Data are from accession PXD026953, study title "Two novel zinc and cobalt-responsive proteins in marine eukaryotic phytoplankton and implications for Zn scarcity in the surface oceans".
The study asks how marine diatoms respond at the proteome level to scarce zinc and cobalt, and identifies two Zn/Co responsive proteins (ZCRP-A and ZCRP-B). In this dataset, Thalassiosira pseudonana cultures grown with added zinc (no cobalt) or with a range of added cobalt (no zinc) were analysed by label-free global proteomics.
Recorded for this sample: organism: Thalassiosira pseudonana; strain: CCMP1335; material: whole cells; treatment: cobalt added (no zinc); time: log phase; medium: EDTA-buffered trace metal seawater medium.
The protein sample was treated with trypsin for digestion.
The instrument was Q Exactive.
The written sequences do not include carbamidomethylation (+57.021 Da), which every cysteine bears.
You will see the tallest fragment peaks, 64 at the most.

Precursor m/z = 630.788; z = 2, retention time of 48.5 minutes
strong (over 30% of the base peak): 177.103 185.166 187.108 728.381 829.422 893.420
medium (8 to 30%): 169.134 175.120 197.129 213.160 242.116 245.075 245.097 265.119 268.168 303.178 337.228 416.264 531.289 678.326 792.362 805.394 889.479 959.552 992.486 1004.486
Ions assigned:
- y1, 175.120
- a2, 177.103
- y2, 303.178
- y3, 416.264
- y4, 531.289
- y5, 678.326
- y6, 792.362
- y7-CH4SO, 829.422
- y7, 893.420
- y8-CH4SO, 992.486
What it could be: {"GFYTNM(ox)DIQR": "99%"}
Chemical formula: C54H81N15O18S
Calculated mass: 1259.5605 Da
Intensity explained: 47%
Backbone bonds with an ion: 7 of 9
From protein: peptidylprolyl isomerase (THAPSDRAFT_36431, B8C931)
Protein positions: 106-115
Stretches of unproven order: G1-Y3